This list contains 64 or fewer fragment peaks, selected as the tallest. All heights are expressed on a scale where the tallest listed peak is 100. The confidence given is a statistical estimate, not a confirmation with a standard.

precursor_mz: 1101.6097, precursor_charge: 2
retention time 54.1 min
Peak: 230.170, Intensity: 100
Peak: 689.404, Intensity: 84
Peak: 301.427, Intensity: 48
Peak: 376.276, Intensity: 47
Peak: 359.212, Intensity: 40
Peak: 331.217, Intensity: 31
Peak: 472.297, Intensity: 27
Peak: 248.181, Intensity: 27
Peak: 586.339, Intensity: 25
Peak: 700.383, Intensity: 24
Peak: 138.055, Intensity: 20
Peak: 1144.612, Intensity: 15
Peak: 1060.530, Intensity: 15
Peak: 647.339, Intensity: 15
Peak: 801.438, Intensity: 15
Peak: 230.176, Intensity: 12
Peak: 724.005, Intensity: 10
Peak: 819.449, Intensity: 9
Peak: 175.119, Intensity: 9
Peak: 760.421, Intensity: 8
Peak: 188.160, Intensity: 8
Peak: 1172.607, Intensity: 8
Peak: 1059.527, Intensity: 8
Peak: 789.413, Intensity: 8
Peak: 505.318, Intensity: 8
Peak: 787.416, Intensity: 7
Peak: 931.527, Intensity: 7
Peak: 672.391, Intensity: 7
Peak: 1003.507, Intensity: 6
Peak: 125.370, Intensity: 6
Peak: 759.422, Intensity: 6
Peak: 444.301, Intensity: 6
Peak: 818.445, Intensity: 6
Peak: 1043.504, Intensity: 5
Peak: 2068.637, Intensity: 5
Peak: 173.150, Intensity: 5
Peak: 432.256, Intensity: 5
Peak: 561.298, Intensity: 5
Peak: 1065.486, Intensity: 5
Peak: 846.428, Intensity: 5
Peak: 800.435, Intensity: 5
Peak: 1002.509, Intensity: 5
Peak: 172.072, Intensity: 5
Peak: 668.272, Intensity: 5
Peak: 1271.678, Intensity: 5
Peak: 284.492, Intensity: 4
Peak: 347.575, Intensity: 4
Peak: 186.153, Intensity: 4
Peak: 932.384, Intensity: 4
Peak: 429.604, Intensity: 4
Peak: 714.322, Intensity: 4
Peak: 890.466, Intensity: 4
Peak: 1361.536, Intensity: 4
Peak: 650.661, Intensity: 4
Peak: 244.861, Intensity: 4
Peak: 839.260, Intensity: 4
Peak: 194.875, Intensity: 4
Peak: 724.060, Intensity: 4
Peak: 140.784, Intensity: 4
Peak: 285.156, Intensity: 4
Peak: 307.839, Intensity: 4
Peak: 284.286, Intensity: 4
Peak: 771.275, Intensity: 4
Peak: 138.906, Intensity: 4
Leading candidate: (+229.16)-ELNNSTNGIVIEPSEK(+229.16) 0.99
Chemical formula: C89[13C]8H162N22[15N]2O33
Monoisotopic mass: 2201.1945 Da
Error: +4.7 ppm
Explained intensity: 59%
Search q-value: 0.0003
Species: Mus musculus
Marked peaks:
Peak: 230.170, Intensity: 100 = intact tag
Peak: 689.404, Intensity: 84 = y_4
Peak: 301.427, Intensity: 48 = ?
Peak: 376.276, Intensity: 47 = y_1
Peak: 359.212, Intensity: 40 = b_1
Peak: 331.217, Intensity: 31 = a_1
Peak: 472.297, Intensity: 27 = b_2
Peak: 248.181, Intensity: 27 = ?
Peak: 586.339, Intensity: 25 = b_3
Peak: 700.383, Intensity: 24 = b_4
Peak: 138.055, Intensity: 20 = ?
Peak: 1144.612, Intensity: 15 = a_9
Peak: 1060.530, Intensity: 15 = ?
Peak: 647.339, Intensity: 15 = ?
Peak: 801.438, Intensity: 15 = ?
Peak: 230.176, Intensity: 12 = ?
Peak: 724.005, Intensity: 10 = ?
Peak: 819.449, Intensity: 9 = ?
Peak: 175.119, Intensity: 9 = ?
Peak: 760.421, Intensity: 8 = ?
Peak: 188.160, Intensity: 8 = ?
Peak: 1172.607, Intensity: 8 = b_9
Peak: 1059.527, Intensity: 8 = b_8
Peak: 789.413, Intensity: 8 = ?
Peak: 505.318, Intensity: 8 = y_2
Peak: 787.416, Intensity: 7 = b_5
Peak: 931.527, Intensity: 7 = y_6
Peak: 672.391, Intensity: 7 = a_4
Peak: 1003.507, Intensity: 6 = ?
Peak: 125.370, Intensity: 6 = ?
Peak: 759.422, Intensity: 6 = a_5
Peak: 444.301, Intensity: 6 = a_2
Peak: 818.445, Intensity: 6 = y_5
Peak: 1043.504, Intensity: 5 = ?
Peak: 2068.637, Intensity: 5 = ?
Peak: 173.150, Intensity: 5 = ?
Peak: 432.256, Intensity: 5 = ?
Peak: 561.298, Intensity: 5 = ?
Peak: 1065.486, Intensity: 5 = ?
Peak: 846.428, Intensity: 5 = ?
Peak: 800.435, Intensity: 5 = y_5-H2O
Peak: 1002.509, Intensity: 5 = b_7
Peak: 172.072, Intensity: 5 = int NG
Peak: 668.272, Intensity: 5 = ?
Peak: 1271.678, Intensity: 5 = b_10
Peak: 284.492, Intensity: 4 = ?
Peak: 347.575, Intensity: 4 = ?
Peak: 186.153, Intensity: 4 = ?
Peak: 932.384, Intensity: 4 = ?
Peak: 429.604, Intensity: 4 = ?
Peak: 714.322, Intensity: 4 = ?
Peak: 890.466, Intensity: 4 = ?
Peak: 1361.536, Intensity: 4 = ?
Peak: 650.661, Intensity: 4 = ?
Peak: 244.861, Intensity: 4 = ?
Peak: 839.260, Intensity: 4 = ?
Peak: 194.875, Intensity: 4 = ?
Peak: 724.060, Intensity: 4 = ?
Peak: 140.784, Intensity: 4 = ?
Peak: 285.156, Intensity: 4 = int NGI
Peak: 307.839, Intensity: 4 = ?
Peak: 284.286, Intensity: 4 = ?
Peak: 771.275, Intensity: 4 = ?
Peak: 138.906, Intensity: 4 = ?

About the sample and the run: The sample under study is from Mus musculus. Recorded for this sample: run type: fraction series; material: hippocampus; time: 12 months of age; extract: RIPA-insoluble fraction (8 M urea, 2% SDS); tmt mix: wild type and N40K transgenic; fraction: 34. Digestion protease: trypsin. Which instrument and fragmentation? Q Exactive HF and HCD.